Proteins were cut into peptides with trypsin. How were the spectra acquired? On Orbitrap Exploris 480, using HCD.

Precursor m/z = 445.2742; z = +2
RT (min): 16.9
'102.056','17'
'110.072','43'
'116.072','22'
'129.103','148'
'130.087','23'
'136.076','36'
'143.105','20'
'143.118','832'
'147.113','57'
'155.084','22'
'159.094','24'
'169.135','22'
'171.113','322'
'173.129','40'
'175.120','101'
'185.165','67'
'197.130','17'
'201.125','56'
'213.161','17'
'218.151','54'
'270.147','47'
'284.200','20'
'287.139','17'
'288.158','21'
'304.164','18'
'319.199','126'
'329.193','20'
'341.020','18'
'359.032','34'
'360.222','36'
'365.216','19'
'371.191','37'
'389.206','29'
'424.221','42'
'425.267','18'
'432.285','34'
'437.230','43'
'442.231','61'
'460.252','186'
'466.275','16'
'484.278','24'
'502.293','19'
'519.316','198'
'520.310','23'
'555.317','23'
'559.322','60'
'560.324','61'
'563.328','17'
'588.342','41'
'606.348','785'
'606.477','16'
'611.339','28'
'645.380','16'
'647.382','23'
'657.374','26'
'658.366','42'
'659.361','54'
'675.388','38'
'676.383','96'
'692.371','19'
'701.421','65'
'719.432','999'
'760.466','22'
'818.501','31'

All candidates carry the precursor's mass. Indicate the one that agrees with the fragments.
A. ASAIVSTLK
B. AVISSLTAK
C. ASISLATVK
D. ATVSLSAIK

Choice B (AVISSLTAK).

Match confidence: confident, 99%
Peak annotations:
y(1)+ 147.113
y(2)+ 218.151
y(3)+ 319.199
y(4)+ 432.285
y(5)+ 519.316
y(6)+ 606.348
y(7)+ 719.432
y(7)++ 360.222
y(8)+ 818.501
b(2)+ 171.113
b(3)+ 284.200
y(1)-H2O+ 129.103
y(1)-NH3+ 130.087
y(2)-NH3+ 201.125
y(5)-NH3+ 502.293
y(6)-H2O+ 588.342
y(7)-H2O+ 701.421
a(2)+ 143.118
VI-CO internal 185.165
VI internal 213.161
ISS-H2O internal 270.147
ISS internal 288.158
SSLT internal 389.206